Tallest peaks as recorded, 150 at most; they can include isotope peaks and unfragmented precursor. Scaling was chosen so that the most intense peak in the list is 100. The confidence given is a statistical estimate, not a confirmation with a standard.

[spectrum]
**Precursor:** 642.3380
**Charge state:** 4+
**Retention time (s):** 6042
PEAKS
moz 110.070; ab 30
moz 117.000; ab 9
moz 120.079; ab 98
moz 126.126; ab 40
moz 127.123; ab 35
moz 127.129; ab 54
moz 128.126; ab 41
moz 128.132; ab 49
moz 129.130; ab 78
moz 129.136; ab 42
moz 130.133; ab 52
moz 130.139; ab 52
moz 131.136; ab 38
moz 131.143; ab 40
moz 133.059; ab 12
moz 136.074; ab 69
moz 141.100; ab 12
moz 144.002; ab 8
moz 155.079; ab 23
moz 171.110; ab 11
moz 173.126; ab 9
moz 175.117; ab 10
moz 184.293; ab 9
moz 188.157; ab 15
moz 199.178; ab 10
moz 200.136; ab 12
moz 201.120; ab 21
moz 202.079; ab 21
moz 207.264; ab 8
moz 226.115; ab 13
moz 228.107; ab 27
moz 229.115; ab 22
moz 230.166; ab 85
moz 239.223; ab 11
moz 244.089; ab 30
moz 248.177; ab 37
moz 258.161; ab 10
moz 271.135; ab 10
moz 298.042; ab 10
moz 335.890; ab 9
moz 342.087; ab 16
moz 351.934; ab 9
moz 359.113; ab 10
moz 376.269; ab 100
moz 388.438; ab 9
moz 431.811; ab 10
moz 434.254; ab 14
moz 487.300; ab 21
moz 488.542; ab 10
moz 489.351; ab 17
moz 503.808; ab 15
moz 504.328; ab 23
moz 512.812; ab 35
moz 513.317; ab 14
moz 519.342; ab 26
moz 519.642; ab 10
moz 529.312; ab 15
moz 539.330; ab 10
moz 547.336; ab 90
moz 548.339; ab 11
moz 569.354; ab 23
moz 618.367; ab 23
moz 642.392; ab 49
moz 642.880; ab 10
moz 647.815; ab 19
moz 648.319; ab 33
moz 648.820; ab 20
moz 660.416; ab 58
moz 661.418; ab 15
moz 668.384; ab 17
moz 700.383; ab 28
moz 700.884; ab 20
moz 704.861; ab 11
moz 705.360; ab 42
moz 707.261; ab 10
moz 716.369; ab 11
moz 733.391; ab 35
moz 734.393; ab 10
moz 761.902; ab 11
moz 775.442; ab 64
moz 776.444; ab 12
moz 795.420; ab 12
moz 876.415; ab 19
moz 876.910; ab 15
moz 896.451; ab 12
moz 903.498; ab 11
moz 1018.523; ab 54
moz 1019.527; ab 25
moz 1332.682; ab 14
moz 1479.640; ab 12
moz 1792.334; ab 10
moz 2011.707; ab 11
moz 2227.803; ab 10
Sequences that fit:
1) (tmt)-FGLLDQDLSNIGPAYDNQK(tmt)	0.99
Formula: C109[13C]8H182N26[15N]2O36
Calculated monoisotopic mass: 2565.3481 Da
Intensity explained: 66%
Cleavages seen: 12 of 18
Protein match: Set1/Ash2 histone methyltransferase complex subunit ASH2 (Ash2l, Q91X20)
Protein positions: 249-267
Neutral mass: 2565.323 Da
Assigned peaks:
  376.269 y1
  504.328 y2
  618.367 y3
  733.391 y4
  896.451 y5
  434.254 b2
  547.336 b3
  660.416 b4
  775.442 b5
  903.498 b6
  1018.523 b7
  1332.682 b10
  487.300 y2-17
  716.369 y4-17
  519.342 a3
  155.079 int GP
  171.110 int GL
  173.126 int LS-28
  201.120 int LS
  202.079 int SN
  226.115 int GPA
  229.115 int LD
  244.089 int DQ
  359.113 int DQD
  120.079 immonium F
  136.074 immonium Y
  230.166 tag ion
  126.126 reporter
  127.123 reporter
  127.129 reporter
  128.126 reporter
  128.132 reporter
  129.130 reporter
  129.136 reporter
  130.133 reporter
  130.139 reporter
  131.136 reporter
  131.143 reporter
  548.339 b3 M+1
  661.418 b4 M+1
  734.393 y4 M+1
  776.444 b5 M+1
  1019.527 b7 M+1

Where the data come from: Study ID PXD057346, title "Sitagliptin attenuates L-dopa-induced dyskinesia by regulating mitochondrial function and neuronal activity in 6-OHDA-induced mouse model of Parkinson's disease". This one is from Mus musculus. Sample conditions: run type: fraction series; material: striatum; mixed conditions: vehicle + L-dopa and sitagliptin + L-dopa; fraction: fraction 07. Digestion was done with trypsin. Instrument: Orbitrap Exploris 240 (fragmentation by HCD).